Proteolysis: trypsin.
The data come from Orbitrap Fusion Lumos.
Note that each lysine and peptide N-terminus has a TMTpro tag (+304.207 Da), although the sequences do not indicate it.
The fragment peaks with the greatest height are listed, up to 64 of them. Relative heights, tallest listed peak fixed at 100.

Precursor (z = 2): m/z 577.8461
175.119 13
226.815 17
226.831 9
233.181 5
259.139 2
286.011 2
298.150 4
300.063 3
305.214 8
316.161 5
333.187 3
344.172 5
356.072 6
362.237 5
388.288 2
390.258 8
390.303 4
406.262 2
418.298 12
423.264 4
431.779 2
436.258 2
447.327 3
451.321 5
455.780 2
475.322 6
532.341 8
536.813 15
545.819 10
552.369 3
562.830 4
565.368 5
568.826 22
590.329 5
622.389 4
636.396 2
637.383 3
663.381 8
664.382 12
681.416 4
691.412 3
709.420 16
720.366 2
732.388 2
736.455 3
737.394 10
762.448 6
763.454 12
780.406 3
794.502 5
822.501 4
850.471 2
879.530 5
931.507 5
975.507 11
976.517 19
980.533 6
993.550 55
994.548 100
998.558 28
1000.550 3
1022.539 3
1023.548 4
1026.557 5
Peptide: LFGSIGTR (prob. 0.99)
Mods: only the fixed ones
Formula: C46[13C]7H88N12[15N]2O14
Monoisotopic mass: 1153.6780 Da
Stretches of unproven order: none
Peak labels:
175.119 13 y1
226.815 17 unassigned
226.831 9 unassigned
233.181 5 unassigned
259.139 2 y2-NH3
286.011 2 unassigned
298.150 4 unassigned
300.063 3 unassigned
305.214 8 whole tag
316.161 5 y3-NH3
333.187 3 y3
344.172 5 unassigned
356.072 6 unassigned
362.237 5 unassigned
388.288 2 unassigned
390.258 8 unassigned
390.303 4 a1
406.262 2 unassigned
418.298 12 b1
423.264 4 unassigned
431.779 2 unassigned
436.258 2 unassigned
447.327 3 unassigned
451.321 5 unassigned
455.780 2 unassigned
475.322 6 unassigned
532.341 8 unassigned
536.813 15 unassigned
545.819 10 unassigned
552.369 3 unassigned
562.830 4 unassigned
565.368 5 b2
568.826 22 unassigned
590.329 5 y6
622.389 4 b3
636.396 2 unassigned
637.383 3 unassigned
663.381 8 unassigned
664.382 12 unassigned
681.416 4 unassigned
691.412 3 b4-H2O
709.420 16 b4
720.366 2 y7-NH3
732.388 2 unassigned
736.455 3 unassigned
737.394 10 y7
762.448 6 unassigned
763.454 12 unassigned
780.406 3 unassigned
794.502 5 unassigned
822.501 4 b5
850.471 2 unassigned
879.530 5 b6
931.507 5 unassigned
975.507 11 unassigned
976.517 19 unassigned
980.533 6 unassigned
993.550 55 unassigned
994.548 100 unassigned
998.558 28 unassigned
1000.550 3 unassigned
1022.539 3 unassigned
1023.548 4 unassigned
1026.557 5 unassigned